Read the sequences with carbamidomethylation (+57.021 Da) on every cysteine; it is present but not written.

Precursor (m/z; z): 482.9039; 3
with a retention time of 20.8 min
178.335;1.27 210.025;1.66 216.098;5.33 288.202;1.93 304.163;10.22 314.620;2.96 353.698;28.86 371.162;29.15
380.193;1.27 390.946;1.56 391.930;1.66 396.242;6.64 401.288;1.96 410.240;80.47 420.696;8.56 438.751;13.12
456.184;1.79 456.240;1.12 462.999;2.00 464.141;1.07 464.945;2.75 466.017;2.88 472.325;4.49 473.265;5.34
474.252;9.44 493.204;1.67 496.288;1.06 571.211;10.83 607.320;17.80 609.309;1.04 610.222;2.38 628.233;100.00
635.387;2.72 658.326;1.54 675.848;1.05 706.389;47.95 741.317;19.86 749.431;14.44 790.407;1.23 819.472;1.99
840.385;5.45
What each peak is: 456.184 -> y4 | 571.211 -> y5 +D | 628.233 -> y6 +G | 314.620 -> y6++ | 741.317 -> y7 +I | 371.162 -> y7++ | 840.385 -> y8 +V | 420.696 -> y8++ | 380.193 -> b3 +HIE | 607.320 -> b5 +VQ | 304.163 -> b5++ | 706.389 -> b6 +V | 353.698 -> b6++ | 819.472 -> b7 +I | 410.240 -> b7++ | 438.751 -> b8++ +G | 610.222 -> y6-H2O
Hits:
1) HIEVQVIGDEHGN | 0.99
Mods: none | Calculated mass: 1445.6899 Da | Precursor error: -0.0 ppm | Explained intensity: 83% | Bonds covered: 6 of 12 | Protein: Pyruvate carboxylase (pycA, A0A0H3JRU9) | Position in protein: 211-223 | Order not shown by the fragments: H1-E3, V4-Q5, E10-N13

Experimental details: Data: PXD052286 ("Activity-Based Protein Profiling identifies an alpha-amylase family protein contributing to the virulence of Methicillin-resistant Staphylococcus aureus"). Organism(s): Staphylococcus aureus. Conditions of this sample: strain: USA300 JE2; material: cells; medium: tryptic soy agar with 100 mM MgCl2; time: 24 h growth; extract: streptavidin enrichment of probe-labelled proteins. Digestion of the proteins employed trypsin. Setup: LTQ Orbitrap, CID.